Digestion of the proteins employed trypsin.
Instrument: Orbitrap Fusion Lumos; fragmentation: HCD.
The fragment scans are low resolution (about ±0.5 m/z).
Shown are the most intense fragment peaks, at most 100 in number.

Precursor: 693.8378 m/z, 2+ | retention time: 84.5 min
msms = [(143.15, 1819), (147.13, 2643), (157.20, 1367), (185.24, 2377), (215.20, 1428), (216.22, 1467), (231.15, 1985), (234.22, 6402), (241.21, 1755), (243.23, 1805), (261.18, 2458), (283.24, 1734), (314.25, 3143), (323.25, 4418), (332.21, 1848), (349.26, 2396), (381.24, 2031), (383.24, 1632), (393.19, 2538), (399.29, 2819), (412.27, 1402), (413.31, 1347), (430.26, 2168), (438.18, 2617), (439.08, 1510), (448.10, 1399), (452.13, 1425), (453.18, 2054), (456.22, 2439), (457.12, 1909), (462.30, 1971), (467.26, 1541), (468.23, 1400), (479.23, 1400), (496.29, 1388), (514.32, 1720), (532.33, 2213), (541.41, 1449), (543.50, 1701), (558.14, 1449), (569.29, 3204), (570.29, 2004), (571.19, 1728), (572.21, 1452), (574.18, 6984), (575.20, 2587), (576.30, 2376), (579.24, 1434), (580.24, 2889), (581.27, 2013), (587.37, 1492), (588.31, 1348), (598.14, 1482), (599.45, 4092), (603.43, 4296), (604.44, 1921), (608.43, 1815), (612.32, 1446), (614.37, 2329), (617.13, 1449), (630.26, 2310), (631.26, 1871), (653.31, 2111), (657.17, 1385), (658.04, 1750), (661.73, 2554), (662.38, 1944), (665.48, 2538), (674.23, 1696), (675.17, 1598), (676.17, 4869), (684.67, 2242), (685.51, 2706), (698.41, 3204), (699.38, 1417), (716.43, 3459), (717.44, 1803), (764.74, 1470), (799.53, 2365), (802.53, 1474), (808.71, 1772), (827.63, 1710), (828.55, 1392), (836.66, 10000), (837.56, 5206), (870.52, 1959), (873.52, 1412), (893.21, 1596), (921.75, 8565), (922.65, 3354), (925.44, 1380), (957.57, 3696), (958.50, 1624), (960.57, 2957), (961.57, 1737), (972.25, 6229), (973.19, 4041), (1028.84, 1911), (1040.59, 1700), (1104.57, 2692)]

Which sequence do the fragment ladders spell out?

The neutral mass calculated from the precursor m/z 693.8378 and charge 2+ is 1385.661 Da.

The y series goes from the C-terminus, and its starting value is water plus a proton (19.018):
y1 147.13: +128.11 = K/Q
y2 234.22: +87.09 = S
y3 349.26: +115.04 = D
y4 462.30: +113.04 = L/I
y5 599.45: +137.15 = H
y6 698.41: +98.96 = V
y7 799.53: +101.12 = T
y8 870.52: +70.99 = A
y9 957.57: +87.05 = S
y10 1104.57: +147.00 = tentatively F, or M(+15.99)
Step from the last y ion to MH+: 282.10 = residues left unassigned

The b ions, taken from the N-terminus, build up from a proton (1.007):
b? 283.24: +282.23 = residues left unassigned
b? 430.26: +147.02 = tentatively F, or M(+15.99)
b? 925.44: +495.18 = residues left unassigned

These steps get as far as {282.23}{147.02}SATVHLDS(K/Q), leaving the gaps open. L = Leu or Ile.

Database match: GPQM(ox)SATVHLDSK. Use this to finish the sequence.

- GPQ: calculated 282.133, observed 282.23
- M(ox): calculated 147.035, observed 147.02
Its calculated mass is 1385.661 Da, and the precursor gives 1385.661.

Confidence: 0.99
Annotated peaks:
y(1): 147.13
y(2): 234.22
y(3): 349.26
y(4): 462.30
y(5): 599.45
y(6): 698.41
y(7): 799.53
y(8): 870.52
y(9): 957.57
y(10): 1104.57
y(12)(2+): 665.48
b(3): 283.24
b(4): 430.26
b(9): 925.44
y(2)-18: 216.22
y(3)-17: 332.21
b(4)-18: 412.27
y(6) M+1: 699.38
y(9) M+1: 958.50